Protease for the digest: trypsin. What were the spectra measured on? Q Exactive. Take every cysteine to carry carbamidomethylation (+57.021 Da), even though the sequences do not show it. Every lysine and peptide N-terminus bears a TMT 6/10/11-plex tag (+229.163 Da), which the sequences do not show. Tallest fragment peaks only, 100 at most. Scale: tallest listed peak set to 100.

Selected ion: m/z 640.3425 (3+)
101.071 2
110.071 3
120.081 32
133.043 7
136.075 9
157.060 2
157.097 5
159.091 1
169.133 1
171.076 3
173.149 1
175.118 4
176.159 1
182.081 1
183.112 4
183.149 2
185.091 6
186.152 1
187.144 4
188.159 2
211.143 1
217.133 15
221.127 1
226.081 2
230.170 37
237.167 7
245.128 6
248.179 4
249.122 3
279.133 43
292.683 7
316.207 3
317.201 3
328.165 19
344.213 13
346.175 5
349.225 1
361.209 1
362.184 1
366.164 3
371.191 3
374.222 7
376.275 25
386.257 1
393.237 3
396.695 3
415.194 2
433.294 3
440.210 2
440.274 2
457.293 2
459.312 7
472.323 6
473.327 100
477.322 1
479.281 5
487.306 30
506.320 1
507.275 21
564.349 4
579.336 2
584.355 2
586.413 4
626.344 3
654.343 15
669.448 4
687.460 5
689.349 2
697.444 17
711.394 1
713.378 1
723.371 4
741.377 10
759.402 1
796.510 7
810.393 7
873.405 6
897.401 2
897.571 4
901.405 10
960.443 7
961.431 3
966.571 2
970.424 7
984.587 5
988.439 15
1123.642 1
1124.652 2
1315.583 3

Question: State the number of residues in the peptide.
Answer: 12 amino acid residues.

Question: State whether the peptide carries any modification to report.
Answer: No, there is none to report.

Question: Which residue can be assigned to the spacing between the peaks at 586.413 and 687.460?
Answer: Subtraction gives 101.047, which matches the residue mass of threonine (T) (101.048).

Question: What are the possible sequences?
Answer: NYFSCSPFTIPK
Probability: 99%

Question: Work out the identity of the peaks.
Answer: y1 at 376.275, y2 at 473.327, y2(2+) at 237.167, y3 at 586.413, y4 at 687.460, b1 at 344.213, b2 at 507.275, b3 at 654.343, b4 at 741.377, b5 at 901.405, b6 at 988.439, y4-H2O at 669.448, y6-H2O(2+) at 457.293, b4-H2O at 723.371, b6-H2O at 970.424, b9-H2O at 1315.583, a2 at 479.281, a3 at 626.344, a4 at 713.378, a5 at 873.405, a6 at 960.443, internal SP-CO at 157.097, internal IP-CO at 183.149, internal SP at 185.091, internal IP at 211.143, internal PF-CO at 217.133, internal FT-CO at 221.127, internal PF at 245.128, internal FT at 249.122, internal PFT-H2O at 328.165, internal PFT at 346.175, imm(F) at 120.081, imm(C(cam)) at 133.043, imm(Y) at 136.075, whole tag at 230.170

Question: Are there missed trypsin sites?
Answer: No, none.

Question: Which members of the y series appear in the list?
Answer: y1, y2, y3 and y4.

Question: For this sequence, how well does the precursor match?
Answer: Theory gives m/z 640.3428; the error is then -0.4 ppm.

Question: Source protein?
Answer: Pregnancy zone protein-like (PZP, A0ABI7YCX2), residues 81 to 92.